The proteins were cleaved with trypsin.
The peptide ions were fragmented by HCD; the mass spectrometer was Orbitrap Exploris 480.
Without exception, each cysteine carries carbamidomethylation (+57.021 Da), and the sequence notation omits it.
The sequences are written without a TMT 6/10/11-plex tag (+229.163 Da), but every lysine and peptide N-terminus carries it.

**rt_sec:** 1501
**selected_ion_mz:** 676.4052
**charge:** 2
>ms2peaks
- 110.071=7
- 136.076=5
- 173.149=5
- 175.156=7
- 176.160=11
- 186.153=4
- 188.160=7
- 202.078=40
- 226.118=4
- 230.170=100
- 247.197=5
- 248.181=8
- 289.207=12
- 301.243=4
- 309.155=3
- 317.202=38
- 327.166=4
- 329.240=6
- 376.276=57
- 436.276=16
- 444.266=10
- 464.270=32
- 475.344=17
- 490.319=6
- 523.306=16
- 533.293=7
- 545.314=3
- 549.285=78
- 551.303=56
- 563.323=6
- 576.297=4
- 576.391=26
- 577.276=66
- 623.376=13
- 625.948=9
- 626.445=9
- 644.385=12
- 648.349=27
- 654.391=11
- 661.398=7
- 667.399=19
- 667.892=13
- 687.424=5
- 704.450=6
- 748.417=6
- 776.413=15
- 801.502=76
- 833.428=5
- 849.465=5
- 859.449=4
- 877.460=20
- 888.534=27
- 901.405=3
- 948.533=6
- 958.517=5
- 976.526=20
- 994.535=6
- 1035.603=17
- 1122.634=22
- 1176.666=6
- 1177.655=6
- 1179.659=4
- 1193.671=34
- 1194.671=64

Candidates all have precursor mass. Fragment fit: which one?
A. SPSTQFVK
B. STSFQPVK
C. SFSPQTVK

C
Matching b and y ions: 6 for A, 6 for B and 14 for C.

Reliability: 99%
Assignments: PQ internal 226.118, cleaved tag 230.170, a1 289.207, PQT-H2O internal 309.155, b1 317.202, PQT internal 327.166, y1 376.276, a2 436.276, b2 464.270, y2 475.344, a3 523.306, b3-H2O 533.293, b3 551.303, y3 576.391, b4 648.349, precursor-H2O++ 667.399, precursor-NH3++ 667.892, y4-NH3 687.424, y4 704.450, a5 748.417, b5 776.413, y5 801.502, a6 849.465, b6-H2O 859.449, b6 877.460, y6 888.534, a7 948.533, b7-H2O 958.517, b7 976.526, y7 1035.603